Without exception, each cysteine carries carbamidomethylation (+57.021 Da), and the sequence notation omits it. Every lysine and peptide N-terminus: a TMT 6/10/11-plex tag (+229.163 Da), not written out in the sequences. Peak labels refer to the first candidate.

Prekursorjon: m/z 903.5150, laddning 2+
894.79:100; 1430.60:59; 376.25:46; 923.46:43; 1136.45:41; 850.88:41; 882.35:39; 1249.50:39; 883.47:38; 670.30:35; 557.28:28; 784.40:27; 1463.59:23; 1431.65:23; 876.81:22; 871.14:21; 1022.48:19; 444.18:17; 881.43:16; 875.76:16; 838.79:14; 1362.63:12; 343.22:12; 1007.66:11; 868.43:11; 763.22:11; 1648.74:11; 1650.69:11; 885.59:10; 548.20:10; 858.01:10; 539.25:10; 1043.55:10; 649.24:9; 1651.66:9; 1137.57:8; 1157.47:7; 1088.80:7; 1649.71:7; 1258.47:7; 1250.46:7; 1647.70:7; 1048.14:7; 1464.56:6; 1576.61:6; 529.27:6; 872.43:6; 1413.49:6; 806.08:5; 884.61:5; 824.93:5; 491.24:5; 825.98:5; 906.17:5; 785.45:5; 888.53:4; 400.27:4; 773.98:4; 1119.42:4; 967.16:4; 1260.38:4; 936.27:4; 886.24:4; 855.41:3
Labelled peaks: 376.25 = y1+; 491.24 = y2+; 548.20 = y3+; 649.24 = y4+; 763.22 = y5+; 923.46 = y6+; 1022.48 = y7+; 1136.45 = y8+; 1249.50 = y9+; 1362.63 = y10+; 1463.59 = y11+; 343.22 = b1+; 444.18 = b2+; 557.28 = b3+; 670.30 = b4+; 784.40 = b5+; 1043.55 = b7+; 1157.47 = b8+; 1258.47 = b9+; 1430.60 = b11+; 1119.42 = y8-NH3+; 539.25 = b3-H2O+; 1413.49 = b11-NH3+; 529.27 = a3+; 855.41 = a6+; 894.79 = p-H2O++; 785.45 = b5+ iso1; 1137.57 = y8+ iso1; 1250.46 = y9+ iso1; 1431.65 = b11+ iso1; 1464.56 = y11+ iso1
Likeliest peptide: LTILNVCNTGDK
Match probability: 0.99
PTMs: only the fixed ones; Molecular formula: C72[13C]8H138N18[15N]2O24S; Monoisotopic mass: 1805.0123 Da; Matched intensity: 63%; Bond coverage: 11 of 11; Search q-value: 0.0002; From protein: Serine/threonine-protein kinase WNK2 (Wnk2, Q3UH66); Residues: 1137-1148; Order not shown by the fragments: none

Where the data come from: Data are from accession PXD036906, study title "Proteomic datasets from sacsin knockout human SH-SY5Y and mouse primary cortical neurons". Taxon: Mus musculus. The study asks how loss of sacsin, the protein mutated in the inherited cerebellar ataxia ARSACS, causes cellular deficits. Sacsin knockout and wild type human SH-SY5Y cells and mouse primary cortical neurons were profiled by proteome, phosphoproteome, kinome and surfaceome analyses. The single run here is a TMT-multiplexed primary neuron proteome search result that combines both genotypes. The digesting enzyme was trypsin. Fragmentation type: CID. Low-resolution MS/MS; allow 0.5 m/z on fragment masses.